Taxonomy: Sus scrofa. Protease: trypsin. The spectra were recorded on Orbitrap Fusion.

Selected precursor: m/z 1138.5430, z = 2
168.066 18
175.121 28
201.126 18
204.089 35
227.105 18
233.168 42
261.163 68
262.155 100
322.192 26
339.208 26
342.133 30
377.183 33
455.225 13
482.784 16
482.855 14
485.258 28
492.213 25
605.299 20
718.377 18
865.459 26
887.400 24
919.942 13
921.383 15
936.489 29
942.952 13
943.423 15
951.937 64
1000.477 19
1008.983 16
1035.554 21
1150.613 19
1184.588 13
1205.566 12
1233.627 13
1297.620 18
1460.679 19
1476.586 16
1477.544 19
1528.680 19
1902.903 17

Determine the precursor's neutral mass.
Using (m/z − 1.00728) × 2, the mass is 2275.071 Da.

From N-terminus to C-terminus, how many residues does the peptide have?
Residues: 19.

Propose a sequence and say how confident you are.
IFLPEDTYM[Oxidation]DVAFLLDN[Deamidated]SR (firm)

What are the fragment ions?
175.121	y1
227.105	internal PE
233.168	a2
261.163	b2
262.155	y2
342.133	internal PED
377.183	y3
492.213	y4
605.299	y5
718.377	y6
865.459	y7
919.942	y16-CH4SO++
936.489	y8
943.423	y16-NH3++
951.937	y16++
1035.554	y9
1233.627	y11-CH4SO
1297.620	y11
1460.679	y12

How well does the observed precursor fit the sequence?
The calculated m/z is 1138.5432, so the error is -0.2 ppm.

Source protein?
Collagen alpha-5(VI) chain (COL6A5, A0A8D1H7U8), residues 1948 to 1966; it is shared, with other genes numbering 4.